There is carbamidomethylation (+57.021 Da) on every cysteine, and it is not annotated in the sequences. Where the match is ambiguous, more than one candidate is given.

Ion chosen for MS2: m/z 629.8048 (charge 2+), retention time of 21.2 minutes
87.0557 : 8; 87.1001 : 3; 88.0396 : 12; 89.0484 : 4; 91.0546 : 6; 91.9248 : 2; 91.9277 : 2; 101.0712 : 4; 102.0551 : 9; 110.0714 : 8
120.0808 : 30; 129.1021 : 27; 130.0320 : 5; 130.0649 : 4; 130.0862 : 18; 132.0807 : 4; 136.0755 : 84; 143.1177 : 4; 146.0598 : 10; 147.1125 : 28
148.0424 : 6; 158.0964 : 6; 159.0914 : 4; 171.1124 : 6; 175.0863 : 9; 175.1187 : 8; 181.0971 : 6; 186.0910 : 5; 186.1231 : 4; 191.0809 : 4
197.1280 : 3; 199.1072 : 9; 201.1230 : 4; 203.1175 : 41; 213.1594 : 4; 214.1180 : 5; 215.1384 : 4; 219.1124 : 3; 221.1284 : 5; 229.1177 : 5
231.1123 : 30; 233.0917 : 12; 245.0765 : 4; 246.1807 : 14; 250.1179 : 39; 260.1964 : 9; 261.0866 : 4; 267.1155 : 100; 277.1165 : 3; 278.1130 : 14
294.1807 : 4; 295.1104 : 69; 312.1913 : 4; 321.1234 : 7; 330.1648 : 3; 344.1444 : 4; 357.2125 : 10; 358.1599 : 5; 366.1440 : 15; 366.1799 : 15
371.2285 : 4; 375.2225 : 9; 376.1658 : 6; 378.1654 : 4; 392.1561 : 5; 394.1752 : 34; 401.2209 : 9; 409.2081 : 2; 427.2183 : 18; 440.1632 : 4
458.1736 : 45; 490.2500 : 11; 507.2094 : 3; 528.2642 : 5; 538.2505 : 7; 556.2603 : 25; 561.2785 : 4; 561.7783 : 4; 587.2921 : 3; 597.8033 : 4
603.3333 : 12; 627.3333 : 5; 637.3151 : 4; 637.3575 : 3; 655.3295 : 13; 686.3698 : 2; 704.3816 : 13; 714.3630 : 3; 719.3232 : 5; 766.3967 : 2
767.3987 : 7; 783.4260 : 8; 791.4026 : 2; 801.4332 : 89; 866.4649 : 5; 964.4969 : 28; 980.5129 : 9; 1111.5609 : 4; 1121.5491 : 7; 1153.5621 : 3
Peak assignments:
| m/z | ion |
|---|---|
| 147.1125 | y1 +K |
| 246.1807 | y2 +V |
| 375.2225 | y3 +E |
| 490.2500 | y4 +D |
| 603.3333 | y5 +L |
| 704.3816 | y6 +T |
| 801.4332 | y7 +P |
| 401.2209 | y7(2+) |
| 964.4969 | y8 +Y |
| 1111.5609 | y9 +F |
| 295.1104 | b2 +M(ox)F |
| 458.1736 | b3 +Y |
| 129.1021 | y1-18 |
| 130.0862 | y1-17 |
| 357.2125 | y3-18 |
| 686.3698 | y6-18 |
| 783.4260 | y7-18 |
| 231.1123 | b2-64 |
| 394.1752 | b3-64 |
| 440.1632 | b3-18 |
| 267.1155 | a2 |
| 597.8033 | p-64(2+) |
| 171.1124 | int. PT-28 |
| 181.0971 | int. PT-18 |
| 197.1280 | int. TL-18 |
| 199.1072 | int. PT |
| 201.1230 | int. LD-28 |
| 215.1384 | int. TL |
| 229.1177 | int. LD |
| 245.0765 | int. DE |
| 294.1807 | int. PTL-18 |
| 312.1913 | int. PTL |
| 330.1648 | int. TLD |
| 344.1444 | int. DEV |
| 358.1599 | int. LDE |
| 427.2183 | int. PTLD |
| 556.2603 | int. PTLDE |
| 655.3295 | int. PTLDEV |
| 88.0396 | Imm-D |
| 102.0551 | Imm-E |
| 120.0808 | Imm-F |
| 136.0755 | Imm-Y |
Possible identities:
1. M(ox)FYPTLDEVK [99%]
Mods: oxidation on M1
Chemical formula: C58H87N11O18S
Intensity explained: 68%
Backbone bonds with an ion: 9 of 9
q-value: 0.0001
Neutral mass: 1257.595 Da
Residues whose order the peaks leave open: none

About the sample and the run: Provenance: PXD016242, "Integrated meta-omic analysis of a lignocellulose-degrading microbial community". Conditions of this sample: organism: SEM1b microbial consortium (Ruminiclostridium thermocellum, Coprothermobacter proteolyticus, Methanothermobacter thermautotrophicus and others); material: cells from culture; medium: spruce cellulose medium; time: 18 h. Enzymatic digestion was performed using trypsin. Fragment spectra were generated by HCD and measured on Q Exactive.